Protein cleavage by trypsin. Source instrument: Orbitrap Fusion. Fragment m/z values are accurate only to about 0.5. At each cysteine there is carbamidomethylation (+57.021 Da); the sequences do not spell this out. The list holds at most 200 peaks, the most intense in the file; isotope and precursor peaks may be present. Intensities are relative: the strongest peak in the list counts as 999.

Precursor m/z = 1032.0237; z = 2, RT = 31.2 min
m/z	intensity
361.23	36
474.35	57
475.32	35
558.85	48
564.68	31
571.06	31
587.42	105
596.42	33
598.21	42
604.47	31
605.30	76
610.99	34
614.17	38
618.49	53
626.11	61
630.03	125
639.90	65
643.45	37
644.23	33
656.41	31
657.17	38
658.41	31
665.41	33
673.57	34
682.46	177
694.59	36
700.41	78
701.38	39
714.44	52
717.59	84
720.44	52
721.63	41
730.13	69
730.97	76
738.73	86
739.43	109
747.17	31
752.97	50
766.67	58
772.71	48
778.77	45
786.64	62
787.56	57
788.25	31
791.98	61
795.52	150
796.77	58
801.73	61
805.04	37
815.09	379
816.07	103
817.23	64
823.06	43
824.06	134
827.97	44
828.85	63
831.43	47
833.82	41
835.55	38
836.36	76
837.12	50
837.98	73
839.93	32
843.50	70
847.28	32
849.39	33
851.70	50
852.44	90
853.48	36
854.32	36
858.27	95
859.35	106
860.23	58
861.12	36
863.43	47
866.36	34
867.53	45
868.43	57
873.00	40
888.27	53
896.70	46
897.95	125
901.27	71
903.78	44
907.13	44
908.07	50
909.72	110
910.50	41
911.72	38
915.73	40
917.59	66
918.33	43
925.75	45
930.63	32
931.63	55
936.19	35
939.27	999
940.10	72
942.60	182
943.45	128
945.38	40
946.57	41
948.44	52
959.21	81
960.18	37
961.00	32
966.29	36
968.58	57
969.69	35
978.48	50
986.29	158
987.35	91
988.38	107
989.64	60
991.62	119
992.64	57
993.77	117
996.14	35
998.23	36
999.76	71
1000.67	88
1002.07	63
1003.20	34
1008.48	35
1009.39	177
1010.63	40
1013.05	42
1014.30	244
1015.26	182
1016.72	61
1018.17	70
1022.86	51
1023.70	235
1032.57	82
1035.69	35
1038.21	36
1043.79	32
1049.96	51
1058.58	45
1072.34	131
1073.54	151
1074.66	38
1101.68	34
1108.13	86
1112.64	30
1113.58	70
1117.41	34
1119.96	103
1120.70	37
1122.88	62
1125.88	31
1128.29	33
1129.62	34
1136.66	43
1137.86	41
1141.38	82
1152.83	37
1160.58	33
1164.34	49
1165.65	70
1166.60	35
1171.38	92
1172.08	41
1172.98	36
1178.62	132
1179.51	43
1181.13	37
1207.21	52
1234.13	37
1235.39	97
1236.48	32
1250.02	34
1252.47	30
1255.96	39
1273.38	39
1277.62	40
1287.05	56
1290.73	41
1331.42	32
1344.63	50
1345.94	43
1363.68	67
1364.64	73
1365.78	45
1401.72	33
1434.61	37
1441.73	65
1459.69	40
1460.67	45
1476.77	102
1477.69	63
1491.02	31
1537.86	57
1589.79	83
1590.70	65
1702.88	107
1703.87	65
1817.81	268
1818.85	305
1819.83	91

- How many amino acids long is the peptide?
  A total of 17 residues.

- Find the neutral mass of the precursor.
  (m/z − 1.00728) × 2 = 2062.033 Da.

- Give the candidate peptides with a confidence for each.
  ADTERQNQEYQLLLDVK
Confidence in the match: 99%

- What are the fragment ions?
  y3	361.23
y4	474.35
y5	587.42
y6	700.41
b13++	795.52
b7 or y13-H2O++	815.09
y13++	824.06
b15++	909.72
y15++	939.27
b16++	959.21
y8	991.62
y8 iso1	992.64
b9	1072.34
y9	1120.70
b10	1235.39
b10 iso1	1236.48
b11	1363.68
b12	1476.77
b12 iso1	1477.69
b13	1589.79
b13 iso1	1590.70
b14	1702.88
b14 iso1	1703.87
b15	1817.81
b15 iso1	1818.85

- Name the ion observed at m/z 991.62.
  m/z 991.62 is labelled y8, which refers to the last 8 residues (YQLLLDVK), charge 1+.